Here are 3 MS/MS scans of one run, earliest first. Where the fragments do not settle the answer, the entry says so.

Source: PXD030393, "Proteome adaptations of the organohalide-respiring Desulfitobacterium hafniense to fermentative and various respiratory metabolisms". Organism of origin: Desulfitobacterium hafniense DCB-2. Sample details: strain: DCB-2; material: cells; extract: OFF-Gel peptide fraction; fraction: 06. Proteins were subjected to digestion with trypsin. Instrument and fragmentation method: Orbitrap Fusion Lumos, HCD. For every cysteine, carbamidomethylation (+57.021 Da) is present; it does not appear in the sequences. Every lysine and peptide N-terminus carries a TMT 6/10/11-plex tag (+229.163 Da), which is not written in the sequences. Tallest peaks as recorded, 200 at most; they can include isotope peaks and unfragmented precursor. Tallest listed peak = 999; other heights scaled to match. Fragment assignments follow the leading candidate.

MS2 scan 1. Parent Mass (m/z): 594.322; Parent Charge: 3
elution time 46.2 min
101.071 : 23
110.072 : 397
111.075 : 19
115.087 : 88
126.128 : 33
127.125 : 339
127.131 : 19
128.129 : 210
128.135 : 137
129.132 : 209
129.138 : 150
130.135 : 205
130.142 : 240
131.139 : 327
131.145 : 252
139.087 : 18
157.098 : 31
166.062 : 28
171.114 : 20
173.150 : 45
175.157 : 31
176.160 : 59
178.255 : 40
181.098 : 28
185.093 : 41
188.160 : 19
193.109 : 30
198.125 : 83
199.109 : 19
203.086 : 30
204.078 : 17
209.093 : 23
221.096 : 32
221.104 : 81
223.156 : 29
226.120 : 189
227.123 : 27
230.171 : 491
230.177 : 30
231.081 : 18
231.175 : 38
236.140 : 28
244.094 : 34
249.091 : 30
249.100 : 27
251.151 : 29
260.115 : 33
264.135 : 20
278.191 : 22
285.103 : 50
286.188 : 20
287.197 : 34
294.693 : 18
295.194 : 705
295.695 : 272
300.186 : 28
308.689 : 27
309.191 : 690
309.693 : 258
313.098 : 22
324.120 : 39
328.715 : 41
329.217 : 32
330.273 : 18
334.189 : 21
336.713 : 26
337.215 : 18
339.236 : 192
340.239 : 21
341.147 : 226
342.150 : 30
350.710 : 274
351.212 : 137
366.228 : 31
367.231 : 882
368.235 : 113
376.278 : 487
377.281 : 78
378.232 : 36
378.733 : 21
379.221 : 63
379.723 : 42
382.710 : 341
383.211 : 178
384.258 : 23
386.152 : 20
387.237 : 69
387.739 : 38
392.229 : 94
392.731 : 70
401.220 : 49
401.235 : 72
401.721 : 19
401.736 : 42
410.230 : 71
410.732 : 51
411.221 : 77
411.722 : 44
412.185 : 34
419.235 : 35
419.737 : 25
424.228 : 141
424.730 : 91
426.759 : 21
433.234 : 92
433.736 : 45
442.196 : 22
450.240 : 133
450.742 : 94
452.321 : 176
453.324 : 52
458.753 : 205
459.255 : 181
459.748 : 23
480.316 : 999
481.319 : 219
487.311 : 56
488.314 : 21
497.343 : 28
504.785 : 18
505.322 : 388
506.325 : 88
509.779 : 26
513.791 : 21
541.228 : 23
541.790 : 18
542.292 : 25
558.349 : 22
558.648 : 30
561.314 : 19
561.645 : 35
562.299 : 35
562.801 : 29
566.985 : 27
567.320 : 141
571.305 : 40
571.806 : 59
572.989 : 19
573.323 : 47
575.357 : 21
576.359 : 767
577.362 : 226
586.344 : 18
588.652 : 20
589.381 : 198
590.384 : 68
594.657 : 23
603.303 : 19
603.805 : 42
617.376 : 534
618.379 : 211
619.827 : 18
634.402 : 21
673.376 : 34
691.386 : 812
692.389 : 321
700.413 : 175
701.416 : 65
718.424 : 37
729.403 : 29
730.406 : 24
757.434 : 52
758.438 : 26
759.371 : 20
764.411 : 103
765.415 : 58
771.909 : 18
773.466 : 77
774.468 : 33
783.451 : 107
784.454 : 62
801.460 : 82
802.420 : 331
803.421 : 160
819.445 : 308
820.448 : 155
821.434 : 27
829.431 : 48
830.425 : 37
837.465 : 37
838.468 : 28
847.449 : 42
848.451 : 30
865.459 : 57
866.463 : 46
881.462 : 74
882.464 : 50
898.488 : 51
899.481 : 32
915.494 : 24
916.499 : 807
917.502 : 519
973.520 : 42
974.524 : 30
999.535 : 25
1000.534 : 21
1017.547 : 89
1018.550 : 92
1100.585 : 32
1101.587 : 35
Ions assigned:
480.316	b2
367.231	b1
691.386	y4
916.499	y6
576.359	y3
309.191	b3^2+
617.376	b3
917.502	y6 iso1
230.171	whole tag
376.278	y1
110.072	H immonium
505.322	y2
382.710	b4^2+
127.125	reporter ion
802.420	y5-NH3
131.139	reporter ion
692.389	y4 iso1
819.445	y5
309.693	b3^2+ iso1
131.145	reporter ion
130.142	reporter ion
341.147	PQD internal
577.362	y3 iso1
481.319	b2 iso1
618.379	b3 iso1
128.129	reporter ion
129.132	reporter ion
458.753	y6^2+
130.135	reporter ion
589.381	a3
339.236	a1
226.120	PQ internal
459.255	y6^2+ iso1
383.211	b4^2+ iso1
452.321	a2
700.413	b4-CH4SO
803.421	y5-NH3 iso1
820.448	y5 iso1
129.138	reporter ion
424.228	b5-H2O^2+
128.135	reporter ion
450.240	y6-NH3^2+
368.235	b1 iso1
764.411	b4
450.742	y6-NH3^2+ iso1
1018.550	y7 iso1
433.234	b5^2+
424.730	b5-H2O^2+ iso1
1017.547	y7
506.325	y2 iso1
198.125	PQ-CO internal
801.460	b5-CH4SO
377.281	y1 iso1
410.230	y5^2+
590.384	a3 iso1
701.416	b4-CH4SO iso1
765.415	b4 iso1
865.459	b5
487.311	y2-H2O
453.324	a2 iso1
410.732	y5^2+ iso1
898.488	y6-H2O
285.103	HM[+15.9949] internal
401.220	y5-H2O^2+
866.463	b5 iso1
433.736	b5^2+ iso1
847.449	b5-H2O
231.175	whole tag iso1
837.465	a5
1101.587	y8-CH4SO iso1
673.376	y4-H2O
244.094	QD internal
412.185	PQDA internal
126.128	reporter ion
221.096	M[+15.9949]T-CO internal
1100.585	y8-CH4SO
342.150	PQD internal iso1
848.451	b5-H2O iso1
249.091	M[+15.9949]T internal
223.156	IH-CO internal
251.151	IH internal
838.468	a5 iso1
181.098	TP-H2O internal
300.186	b3-H2O^2+
227.123	PQ internal iso1
999.535	y7-H2O
101.071	Q immonium
541.228	PQDAE internal
558.349	y3-H2O
442.196	TPQD internal
340.239	a1 iso1
488.314	y2-H2O iso1
1000.534	y7-H2O iso1
588.652	precursor-NH3^3+
386.152	HM[+15.9949]T internal
171.114	TP-CO internal
127.131	reporter ion
199.109	TP internal
572.989	precursor-CH4SO^3+
603.303	b8^2+
401.721	y5-H2O^2+ iso1
111.075	H immonium iso1
231.081	M[+15.9949]T-H2O internal
Best candidate: HIHM[+15.9949]TPQDAEK (confidence 0.99)

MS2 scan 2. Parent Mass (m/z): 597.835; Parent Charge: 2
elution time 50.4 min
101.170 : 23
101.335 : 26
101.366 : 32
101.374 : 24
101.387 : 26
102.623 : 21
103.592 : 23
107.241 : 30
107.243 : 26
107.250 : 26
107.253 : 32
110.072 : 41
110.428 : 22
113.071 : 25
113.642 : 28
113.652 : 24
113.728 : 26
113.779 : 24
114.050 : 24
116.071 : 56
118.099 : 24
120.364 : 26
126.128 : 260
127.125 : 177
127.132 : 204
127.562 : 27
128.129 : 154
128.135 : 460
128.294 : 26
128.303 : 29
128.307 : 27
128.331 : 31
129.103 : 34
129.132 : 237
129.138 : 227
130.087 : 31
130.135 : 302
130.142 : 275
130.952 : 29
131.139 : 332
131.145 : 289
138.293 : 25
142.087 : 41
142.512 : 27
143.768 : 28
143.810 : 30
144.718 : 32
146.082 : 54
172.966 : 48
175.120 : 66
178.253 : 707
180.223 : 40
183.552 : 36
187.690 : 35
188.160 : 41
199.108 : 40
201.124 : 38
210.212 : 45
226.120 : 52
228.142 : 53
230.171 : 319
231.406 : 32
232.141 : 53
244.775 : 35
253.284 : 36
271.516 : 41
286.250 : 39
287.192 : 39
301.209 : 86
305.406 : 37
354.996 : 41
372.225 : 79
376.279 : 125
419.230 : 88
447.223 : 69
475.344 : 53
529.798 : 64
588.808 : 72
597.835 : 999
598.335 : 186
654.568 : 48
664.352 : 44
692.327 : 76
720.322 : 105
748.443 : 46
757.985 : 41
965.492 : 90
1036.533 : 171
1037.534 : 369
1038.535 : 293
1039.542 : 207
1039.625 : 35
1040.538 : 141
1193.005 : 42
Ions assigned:
597.835	precursor^2+
128.135	reporter ion
131.139	reporter ion
230.171	whole tag
130.135	reporter ion
131.145	reporter ion
130.142	reporter ion
126.128	reporter ion
129.132	reporter ion
129.138	reporter ion
127.132	reporter ion
598.335	precursor^2+ iso1
127.125	reporter ion
128.129	reporter ion
376.279	y1
720.322	b5
419.230	a2
692.327	a5
447.223	b2
475.344	y2
748.443	y5
287.192	b1
Best candidate: GCSGEVK (confidence 0.80)

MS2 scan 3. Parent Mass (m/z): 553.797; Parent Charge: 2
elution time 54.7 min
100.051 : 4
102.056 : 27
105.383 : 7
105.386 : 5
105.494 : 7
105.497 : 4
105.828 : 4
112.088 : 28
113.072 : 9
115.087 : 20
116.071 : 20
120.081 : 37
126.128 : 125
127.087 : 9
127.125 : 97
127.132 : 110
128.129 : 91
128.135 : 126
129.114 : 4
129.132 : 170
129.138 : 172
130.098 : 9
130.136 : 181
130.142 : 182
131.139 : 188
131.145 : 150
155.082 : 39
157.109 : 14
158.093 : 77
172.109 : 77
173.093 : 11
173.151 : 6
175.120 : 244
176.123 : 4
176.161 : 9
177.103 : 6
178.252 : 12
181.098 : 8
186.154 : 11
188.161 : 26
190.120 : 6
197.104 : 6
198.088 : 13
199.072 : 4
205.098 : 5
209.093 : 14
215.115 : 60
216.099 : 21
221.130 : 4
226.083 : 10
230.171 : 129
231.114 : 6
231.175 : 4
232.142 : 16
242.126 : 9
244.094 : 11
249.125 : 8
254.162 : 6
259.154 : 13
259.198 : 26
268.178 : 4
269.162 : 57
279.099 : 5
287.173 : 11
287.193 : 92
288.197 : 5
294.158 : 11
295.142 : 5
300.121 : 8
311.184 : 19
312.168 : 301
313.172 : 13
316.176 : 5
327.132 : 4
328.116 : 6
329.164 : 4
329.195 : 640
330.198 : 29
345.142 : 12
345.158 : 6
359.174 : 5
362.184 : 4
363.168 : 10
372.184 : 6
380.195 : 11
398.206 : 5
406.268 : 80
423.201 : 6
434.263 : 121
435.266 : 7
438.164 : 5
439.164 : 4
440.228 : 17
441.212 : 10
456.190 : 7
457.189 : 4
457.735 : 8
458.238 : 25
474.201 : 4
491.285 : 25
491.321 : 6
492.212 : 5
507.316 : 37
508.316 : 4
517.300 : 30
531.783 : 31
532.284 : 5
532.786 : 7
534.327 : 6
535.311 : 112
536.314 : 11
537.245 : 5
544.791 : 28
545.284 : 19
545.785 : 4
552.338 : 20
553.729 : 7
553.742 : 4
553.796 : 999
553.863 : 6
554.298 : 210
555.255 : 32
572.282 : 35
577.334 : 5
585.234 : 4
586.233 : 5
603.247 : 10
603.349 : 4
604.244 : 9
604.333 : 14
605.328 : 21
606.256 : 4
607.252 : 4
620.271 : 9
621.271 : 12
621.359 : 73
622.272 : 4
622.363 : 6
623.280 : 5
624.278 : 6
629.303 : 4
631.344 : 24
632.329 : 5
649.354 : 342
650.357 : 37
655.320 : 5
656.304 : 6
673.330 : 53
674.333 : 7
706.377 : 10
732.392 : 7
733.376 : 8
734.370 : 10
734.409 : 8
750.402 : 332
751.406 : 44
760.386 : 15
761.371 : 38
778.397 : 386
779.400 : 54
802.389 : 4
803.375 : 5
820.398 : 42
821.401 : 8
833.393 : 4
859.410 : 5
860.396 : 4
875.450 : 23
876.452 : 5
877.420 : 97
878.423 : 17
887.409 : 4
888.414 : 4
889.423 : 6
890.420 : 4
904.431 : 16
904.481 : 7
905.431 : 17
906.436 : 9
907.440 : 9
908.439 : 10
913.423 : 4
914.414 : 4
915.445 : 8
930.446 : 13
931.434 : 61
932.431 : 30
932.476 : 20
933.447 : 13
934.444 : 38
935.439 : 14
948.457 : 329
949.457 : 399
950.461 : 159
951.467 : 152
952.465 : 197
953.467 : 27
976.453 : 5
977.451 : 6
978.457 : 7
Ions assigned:
553.796	precursor^2+
329.195	y3
778.397	b5
649.354	b4
750.402	a5
312.168	y3-NH3
175.120	y1
554.298	precursor^2+ iso1
131.139	reporter ion
130.142	reporter ion
130.136	reporter ion
129.138	reporter ion
129.132	reporter ion
131.145	reporter ion
230.171	whole tag
128.135	reporter ion
126.128	reporter ion
434.263	b2
535.311	b3
127.132	reporter ion
127.125	reporter ion
287.193	b1
128.129	reporter ion
406.268	a2
158.093	y1-NH3
621.359	a4
215.115	y2-NH3
779.400	b5 iso1
673.330	y6
751.406	a5 iso1
820.398	y7
155.082	PG internal
761.371	b5-NH3
507.316	a3
120.081	F immonium
650.357	b4 iso1
572.282	y5
517.300	b3-H2O
330.198	y3 iso1
112.088	R-NH3 immonium
544.791	precursor-H2O^2+
102.056	E immonium
259.198	a1
458.238	y4
631.344	b4-H2O
875.450	b6
216.099	TN internal
932.476	b7
545.284	precursor-NH3^2+
311.184	y3-H2O
440.228	y4-H2O
232.142	y2
760.386	b5-H2O
157.109	y1-H2O
313.172	y3-NH3 iso1
198.088	TN-H2O internal
345.142	TNE internal
244.094	NE internal
536.314	b3 iso1
226.083	NE-H2O internal
441.212	y4-NH3
363.168	FTN internal
127.087	PG-CO internal
821.401	y7 iso1
915.445	b7-NH3
249.125	FT internal
435.266	b2 iso1
904.481	a7
674.333	y6 iso1
345.158	FTN-H2O internal
622.363	a4 iso1
231.114	FT-H2O internal
656.304	y6-NH3
632.329	b4-NH3
655.320	y6-H2O
876.452	b6 iso1
492.212	FTNE internal
288.197	b1 iso1
803.375	y7-NH3
176.123	y1 iso1
327.132	TNE-H2O internal
508.316	a3 iso1
545.785	precursor-NH3^2+ iso1
221.130	FT-CO internal
129.114	R immonium
802.389	y7-H2O
231.175	whole tag iso1
Best candidate: GFTNEPGR (confidence 0.99)